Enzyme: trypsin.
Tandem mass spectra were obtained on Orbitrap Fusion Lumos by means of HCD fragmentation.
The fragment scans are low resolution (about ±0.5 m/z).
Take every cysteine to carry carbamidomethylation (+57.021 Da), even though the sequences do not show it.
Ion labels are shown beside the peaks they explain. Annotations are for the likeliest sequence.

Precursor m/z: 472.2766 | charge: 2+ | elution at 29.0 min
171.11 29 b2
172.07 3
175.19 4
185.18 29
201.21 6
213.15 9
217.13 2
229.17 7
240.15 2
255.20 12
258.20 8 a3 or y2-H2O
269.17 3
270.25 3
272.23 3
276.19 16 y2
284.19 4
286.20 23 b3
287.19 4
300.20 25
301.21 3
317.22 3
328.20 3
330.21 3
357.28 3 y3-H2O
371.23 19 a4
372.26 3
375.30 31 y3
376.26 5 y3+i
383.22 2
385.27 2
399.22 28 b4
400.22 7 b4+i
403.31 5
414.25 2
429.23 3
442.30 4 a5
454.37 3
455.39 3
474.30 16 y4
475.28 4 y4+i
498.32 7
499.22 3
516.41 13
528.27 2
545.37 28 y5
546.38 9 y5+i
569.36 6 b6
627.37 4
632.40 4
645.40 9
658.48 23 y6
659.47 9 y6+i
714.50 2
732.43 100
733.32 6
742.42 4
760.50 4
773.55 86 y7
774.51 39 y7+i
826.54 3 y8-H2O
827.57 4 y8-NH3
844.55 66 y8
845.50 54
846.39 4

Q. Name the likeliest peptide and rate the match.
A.
- VADLAVVEK [near certain, 99%]

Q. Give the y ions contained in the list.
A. y2, y3, y4, y5, y6, y7 and y8.

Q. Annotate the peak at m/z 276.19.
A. Identity of m/z 276.19: y2 - the last 2 residues (EK), charge 1+.